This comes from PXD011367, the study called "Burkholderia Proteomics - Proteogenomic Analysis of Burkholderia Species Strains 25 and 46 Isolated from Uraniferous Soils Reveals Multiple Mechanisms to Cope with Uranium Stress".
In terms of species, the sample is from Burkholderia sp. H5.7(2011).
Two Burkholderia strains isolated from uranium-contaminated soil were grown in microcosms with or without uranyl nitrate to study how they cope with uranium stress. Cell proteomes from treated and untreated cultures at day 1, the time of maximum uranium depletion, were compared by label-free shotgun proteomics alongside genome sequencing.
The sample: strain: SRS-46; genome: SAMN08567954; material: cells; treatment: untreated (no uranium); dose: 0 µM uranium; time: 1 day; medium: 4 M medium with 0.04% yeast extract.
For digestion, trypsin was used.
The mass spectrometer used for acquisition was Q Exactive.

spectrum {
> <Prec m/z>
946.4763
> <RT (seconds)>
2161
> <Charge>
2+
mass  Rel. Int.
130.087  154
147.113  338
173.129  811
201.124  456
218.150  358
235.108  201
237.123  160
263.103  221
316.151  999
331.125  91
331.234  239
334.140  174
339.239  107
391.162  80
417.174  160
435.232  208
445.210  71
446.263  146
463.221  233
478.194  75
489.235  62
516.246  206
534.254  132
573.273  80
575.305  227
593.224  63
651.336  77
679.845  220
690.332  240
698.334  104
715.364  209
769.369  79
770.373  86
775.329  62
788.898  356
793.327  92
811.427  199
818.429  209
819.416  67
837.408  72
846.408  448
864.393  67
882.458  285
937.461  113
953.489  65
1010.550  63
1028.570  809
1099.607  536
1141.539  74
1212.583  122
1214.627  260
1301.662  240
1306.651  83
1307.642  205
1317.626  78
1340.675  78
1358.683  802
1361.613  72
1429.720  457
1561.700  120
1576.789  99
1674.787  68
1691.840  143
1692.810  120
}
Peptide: TVDFAGSDAPLKDDELAK
Assignment confidence: confident, 98%
Modified residues: none | Calculated monoisotopic mass: 1890.9211 Da | Mass error: +9.0 ppm | Matched intensity: 81% | Backbone bonds with an ion: 14 of 17 | Precursor neutral mass: 1890.938 Da | Stretches of unproven order: T1-V2, P10-L11, D14-E15
Labelled peaks: [(147.113, "y1"), (218.150, "y2"), (331.234, "y3"), (575.305, "y5"), (690.332, "y6"), (818.429, "y7"), (1028.570, "y9"), (1099.607, "y10"), (1214.627, "y11"), (1301.662, "y12"), (651.336, "y12^2"), (1358.683, "y13"), (679.845, "y13^2"), (1429.720, "y14"), (715.364, "y14^2"), (1576.789, "y15"), (788.898, "y15^2"), (846.408, "y16^2"), (201.124, "b2"), (316.151, "b3"), (463.221, "b4"), (534.254, "b5"), (1317.626, "b13"), (1561.700, "b15"), (1674.787, "b16"), (130.087, "y1-17"), (1010.550, "y9-18"), (1340.675, "y13-18"), (837.408, "y16-18^2"), (445.210, "b4-18"), (516.246, "b5-18"), (573.273, "b6-18"), (775.329, "b8-18"), (173.129, "a2"), (937.461, "precursor-18^2"), (235.108, "DF-28 internal"), (263.103, "DF internal"), (331.125, "AGSD internal"), (334.140, "DFA internal"), (339.239, "PLK internal"), (391.162, "DFAG internal"), (698.334, "PLKDDE internal")]